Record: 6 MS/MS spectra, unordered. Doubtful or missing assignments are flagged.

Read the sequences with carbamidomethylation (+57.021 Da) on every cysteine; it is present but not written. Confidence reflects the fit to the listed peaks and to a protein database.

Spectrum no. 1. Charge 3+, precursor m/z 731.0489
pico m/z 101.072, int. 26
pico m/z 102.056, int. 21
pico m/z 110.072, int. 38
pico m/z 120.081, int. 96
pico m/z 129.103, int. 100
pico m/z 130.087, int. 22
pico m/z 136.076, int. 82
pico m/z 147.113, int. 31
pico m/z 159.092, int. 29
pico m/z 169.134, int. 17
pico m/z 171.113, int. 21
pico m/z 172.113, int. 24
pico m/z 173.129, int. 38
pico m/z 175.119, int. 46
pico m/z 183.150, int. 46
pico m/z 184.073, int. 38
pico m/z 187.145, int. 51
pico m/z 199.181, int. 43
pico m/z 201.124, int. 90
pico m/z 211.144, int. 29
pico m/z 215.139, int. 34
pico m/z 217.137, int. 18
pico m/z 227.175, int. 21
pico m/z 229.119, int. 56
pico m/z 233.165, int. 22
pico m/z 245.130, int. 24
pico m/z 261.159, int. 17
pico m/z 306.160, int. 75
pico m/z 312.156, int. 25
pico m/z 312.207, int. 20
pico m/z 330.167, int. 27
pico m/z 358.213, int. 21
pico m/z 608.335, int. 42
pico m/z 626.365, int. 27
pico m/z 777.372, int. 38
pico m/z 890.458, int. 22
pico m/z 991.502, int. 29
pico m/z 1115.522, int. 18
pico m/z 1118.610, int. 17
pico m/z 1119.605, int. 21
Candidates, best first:
1. VETIIATASADKTIGIWDMR, 0.90
Precursor mass error: -4.8 ppm
Cleavages seen: 8 of 19
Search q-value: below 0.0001
Peak identities: y1 175.12, y2 306.16, y6 777.37, y7 890.46, y8 991.50, y9 1119.61, b2 229.12, b3 330.17, b3-18 312.16, a2 201.12, Imm-E 102.06, Imm-W 159.09

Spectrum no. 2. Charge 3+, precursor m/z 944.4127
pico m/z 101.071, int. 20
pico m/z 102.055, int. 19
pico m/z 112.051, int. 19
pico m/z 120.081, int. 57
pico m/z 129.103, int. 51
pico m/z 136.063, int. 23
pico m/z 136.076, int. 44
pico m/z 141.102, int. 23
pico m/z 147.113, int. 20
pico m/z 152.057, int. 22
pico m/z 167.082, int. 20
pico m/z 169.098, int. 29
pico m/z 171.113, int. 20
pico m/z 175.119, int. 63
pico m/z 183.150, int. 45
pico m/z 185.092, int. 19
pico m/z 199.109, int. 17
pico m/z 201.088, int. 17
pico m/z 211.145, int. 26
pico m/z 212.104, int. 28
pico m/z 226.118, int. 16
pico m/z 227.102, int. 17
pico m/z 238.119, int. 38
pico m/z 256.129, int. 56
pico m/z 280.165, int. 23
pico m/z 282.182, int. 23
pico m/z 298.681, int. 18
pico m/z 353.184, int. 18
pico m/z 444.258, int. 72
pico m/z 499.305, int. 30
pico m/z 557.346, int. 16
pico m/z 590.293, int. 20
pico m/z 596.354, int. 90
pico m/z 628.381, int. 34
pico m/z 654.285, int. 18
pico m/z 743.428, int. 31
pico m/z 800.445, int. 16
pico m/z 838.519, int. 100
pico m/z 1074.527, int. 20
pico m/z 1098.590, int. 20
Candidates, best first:
1. FGNQGNSGQTSQTPSS(+79.97)VTDDFPPLNR, 0.30
2. FGNQGNSGQTSQTPS(+79.97)SVTDDFPPLNR, 0.15
3. FGNQGNSGQTSQT(+79.97)PSSVTDDFPPLNR, 0.05
4. another sequence or form, 0.50
The fragments leave the site open.
Peak identities, taking the likeliest candidate: y1 175.12, y4 499.31, y5 596.35, y5(2+) 298.68, y6 743.43, y9 1074.53, Imm-Q 101.07, Imm-F 120.08

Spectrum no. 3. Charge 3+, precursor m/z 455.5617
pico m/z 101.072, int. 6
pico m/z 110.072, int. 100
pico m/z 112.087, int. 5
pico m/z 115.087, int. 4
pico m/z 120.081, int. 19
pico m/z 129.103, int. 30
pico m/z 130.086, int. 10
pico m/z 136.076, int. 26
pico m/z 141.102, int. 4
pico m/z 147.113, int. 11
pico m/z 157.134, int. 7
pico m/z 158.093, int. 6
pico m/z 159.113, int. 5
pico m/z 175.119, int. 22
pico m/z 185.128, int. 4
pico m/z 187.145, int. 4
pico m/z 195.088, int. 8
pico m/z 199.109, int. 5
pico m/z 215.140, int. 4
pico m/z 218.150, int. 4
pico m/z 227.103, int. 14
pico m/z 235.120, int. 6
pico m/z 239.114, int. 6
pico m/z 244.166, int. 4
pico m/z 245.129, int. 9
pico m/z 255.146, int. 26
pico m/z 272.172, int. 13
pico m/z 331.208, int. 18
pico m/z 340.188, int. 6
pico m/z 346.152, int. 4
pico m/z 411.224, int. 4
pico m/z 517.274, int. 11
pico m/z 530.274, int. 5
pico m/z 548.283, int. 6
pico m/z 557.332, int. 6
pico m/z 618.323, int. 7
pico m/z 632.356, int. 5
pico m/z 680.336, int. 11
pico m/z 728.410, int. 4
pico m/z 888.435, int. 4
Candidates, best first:
1. HPEIAHYADVGR, 0.99
Precursor mass error: -0.0 ppm
Cleavages seen: 7 of 11
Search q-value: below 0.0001
Peak identities: y1 175.12, y3 331.21, y5 517.27, y6 680.34, y8 888.44, b2 235.12, b5 548.28, y1-17 158.09, b3-18 346.15, b5-18 530.27, int(IA-28) 157.13, int(IA) 185.13, int(PE-28) 199.11, int(PE) 227.10, int(PEI) 340.19, int(PEIA) 411.22, Imm-H 110.07, Imm-R-17 112.09, Imm-Y 136.08

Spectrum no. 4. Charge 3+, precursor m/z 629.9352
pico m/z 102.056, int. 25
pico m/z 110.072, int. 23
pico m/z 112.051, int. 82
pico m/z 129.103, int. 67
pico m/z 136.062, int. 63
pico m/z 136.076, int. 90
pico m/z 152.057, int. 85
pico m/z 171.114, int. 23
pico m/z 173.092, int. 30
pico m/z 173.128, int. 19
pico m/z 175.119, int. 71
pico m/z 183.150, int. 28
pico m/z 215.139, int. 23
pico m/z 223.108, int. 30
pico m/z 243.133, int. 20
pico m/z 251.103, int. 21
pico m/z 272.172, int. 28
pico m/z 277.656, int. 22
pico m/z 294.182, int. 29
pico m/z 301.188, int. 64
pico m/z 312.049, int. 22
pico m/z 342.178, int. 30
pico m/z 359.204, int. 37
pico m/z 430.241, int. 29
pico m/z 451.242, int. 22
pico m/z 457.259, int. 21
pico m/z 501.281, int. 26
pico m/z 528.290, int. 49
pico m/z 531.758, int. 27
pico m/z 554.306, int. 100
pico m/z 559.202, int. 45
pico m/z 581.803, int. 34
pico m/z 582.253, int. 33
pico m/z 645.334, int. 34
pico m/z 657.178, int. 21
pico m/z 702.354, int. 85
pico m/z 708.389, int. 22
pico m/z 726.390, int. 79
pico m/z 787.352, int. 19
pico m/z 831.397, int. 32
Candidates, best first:
1. SRS(+79.97)PS(+79.97)PLTAEGGSAAPSR, 0.45
2. S(+79.97)RS(+79.97)PSPLTAEGGSAAPSR, 0.30
3. S(+79.97)RSPS(+79.97)PLTAEGGSAAPSR, 0.10
4. another sequence or form, 0.15
The fragments leave the site open.
Peak identities, taking the likeliest candidate: y1 175.12, y3 359.20, y4 430.24, y5 501.28, y7 645.33, y8 702.35, y9 831.40, y3-17 342.18, b5-18 657.18, b7-98 787.35, Imm-E 102.06

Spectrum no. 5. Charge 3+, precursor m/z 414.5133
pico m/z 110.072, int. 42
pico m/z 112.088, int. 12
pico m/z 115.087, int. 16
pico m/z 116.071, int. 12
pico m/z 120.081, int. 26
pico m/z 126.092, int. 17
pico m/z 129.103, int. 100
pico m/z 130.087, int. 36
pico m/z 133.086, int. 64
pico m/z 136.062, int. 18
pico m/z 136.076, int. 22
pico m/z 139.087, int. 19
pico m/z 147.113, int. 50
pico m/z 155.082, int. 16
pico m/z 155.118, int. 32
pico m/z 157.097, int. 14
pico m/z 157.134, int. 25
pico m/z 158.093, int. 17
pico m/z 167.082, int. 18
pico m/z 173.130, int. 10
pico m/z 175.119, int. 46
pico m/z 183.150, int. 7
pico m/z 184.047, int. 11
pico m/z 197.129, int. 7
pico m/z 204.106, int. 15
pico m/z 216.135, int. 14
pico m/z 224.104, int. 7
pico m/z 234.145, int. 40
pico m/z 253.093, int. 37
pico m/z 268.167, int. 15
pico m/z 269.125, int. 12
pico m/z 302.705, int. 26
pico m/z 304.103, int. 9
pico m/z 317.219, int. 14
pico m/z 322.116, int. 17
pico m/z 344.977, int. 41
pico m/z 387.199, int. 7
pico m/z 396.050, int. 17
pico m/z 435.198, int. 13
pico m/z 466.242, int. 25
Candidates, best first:
1. HDSLS(+79.97)GVTMSK, 0.55
2. HDS(+79.97)LSGVTMSK, 0.35
3. another sequence or form, 0.10
The fragments leave the site open.
Peak identities, taking the likeliest candidate: y1 147.11, y2 234.15, y4 466.24, b2 253.09, y1-18 129.10, y1-17 130.09, y2-18 216.14, b3-18 322.12, b4-18 435.20, Imm-H 110.07

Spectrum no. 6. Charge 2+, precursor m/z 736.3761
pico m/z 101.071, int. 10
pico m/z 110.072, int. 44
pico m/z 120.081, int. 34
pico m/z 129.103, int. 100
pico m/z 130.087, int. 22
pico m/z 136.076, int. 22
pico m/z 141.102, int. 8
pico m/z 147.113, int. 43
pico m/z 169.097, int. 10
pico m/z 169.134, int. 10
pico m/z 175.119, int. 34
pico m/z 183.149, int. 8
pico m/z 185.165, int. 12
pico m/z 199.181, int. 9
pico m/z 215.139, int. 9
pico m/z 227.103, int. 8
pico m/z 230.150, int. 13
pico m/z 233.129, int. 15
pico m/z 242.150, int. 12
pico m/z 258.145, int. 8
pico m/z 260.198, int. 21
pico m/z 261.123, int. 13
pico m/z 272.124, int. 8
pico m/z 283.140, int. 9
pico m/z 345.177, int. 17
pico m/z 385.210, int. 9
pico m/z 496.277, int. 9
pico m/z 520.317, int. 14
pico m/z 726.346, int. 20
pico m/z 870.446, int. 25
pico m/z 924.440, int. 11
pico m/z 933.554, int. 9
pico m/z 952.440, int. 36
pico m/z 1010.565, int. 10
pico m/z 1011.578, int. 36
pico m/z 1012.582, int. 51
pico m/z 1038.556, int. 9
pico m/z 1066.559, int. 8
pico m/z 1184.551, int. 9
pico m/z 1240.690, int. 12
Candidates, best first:
1. RPDDELPEPYLK, 0.90
Precursor mass error: +1.5 ppm
Cleavages seen: 4 of 11
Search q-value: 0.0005
Peak identities: y1 147.11, y2 260.20, y4 520.32, b6 726.35, b8 952.44, y1-18 129.10, y1-17 130.09, a8 924.44, Imm-Y 136.08

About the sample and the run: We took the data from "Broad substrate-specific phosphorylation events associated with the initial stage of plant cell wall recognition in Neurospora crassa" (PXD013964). The sample comes from Neurospora crassa. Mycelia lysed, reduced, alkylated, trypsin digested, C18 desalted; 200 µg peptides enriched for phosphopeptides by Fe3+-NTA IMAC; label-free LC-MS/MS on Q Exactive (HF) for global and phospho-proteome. Protease: trypsin.